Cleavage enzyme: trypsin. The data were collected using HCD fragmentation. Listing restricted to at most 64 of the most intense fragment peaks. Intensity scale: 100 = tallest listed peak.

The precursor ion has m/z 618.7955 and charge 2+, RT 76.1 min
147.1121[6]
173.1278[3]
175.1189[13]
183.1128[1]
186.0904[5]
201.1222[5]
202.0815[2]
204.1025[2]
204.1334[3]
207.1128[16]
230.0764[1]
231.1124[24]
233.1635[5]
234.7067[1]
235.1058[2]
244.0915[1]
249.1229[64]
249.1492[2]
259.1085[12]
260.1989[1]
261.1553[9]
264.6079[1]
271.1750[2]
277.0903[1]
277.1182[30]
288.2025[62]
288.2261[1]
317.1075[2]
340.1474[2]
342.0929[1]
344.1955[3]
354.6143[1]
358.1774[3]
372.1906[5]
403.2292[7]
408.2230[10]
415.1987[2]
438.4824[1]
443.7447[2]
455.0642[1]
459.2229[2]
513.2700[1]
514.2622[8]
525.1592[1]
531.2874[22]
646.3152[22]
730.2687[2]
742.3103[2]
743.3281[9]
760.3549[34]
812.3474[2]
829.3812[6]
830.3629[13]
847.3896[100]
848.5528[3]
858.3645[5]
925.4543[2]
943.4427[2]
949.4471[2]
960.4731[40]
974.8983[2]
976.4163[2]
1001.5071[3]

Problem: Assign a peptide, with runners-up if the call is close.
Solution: EFLSNDQDIR [confident]

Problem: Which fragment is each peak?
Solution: {"175.1189": "y(1)", "288.2025": "y(2)", "403.2292": "y(3)", "531.2874": "y(4)", "646.3152": "y(5)", "760.3549": "y(6)", "847.3896": "y(7)", "960.4731": "y(8)", "277.1182": "b(2)", "271.1750": "y(2)-17", "514.2622": "y(4)-17", "743.3281": "y(6)-17", "829.3812": "y(7)-18", "830.3629": "y(7)-17", "943.4427": "y(8)-17", "259.1085": "b(2)-18", "372.1906": "b(3)-18", "459.2229": "b(4)-18", "249.1229": "a(2)", "173.1278": "internal-LS-28", "183.1128": "internal-LS-18", "201.1222": "internal-LS", "202.0815": "internal-SN", "230.0764": "internal-ND", "244.0915": "internal-DQ", "317.1075": "internal-SND"}

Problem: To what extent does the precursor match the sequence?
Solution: Error -1.4 ppm vs. calculated m/z 618.7964.

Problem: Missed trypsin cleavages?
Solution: Zero.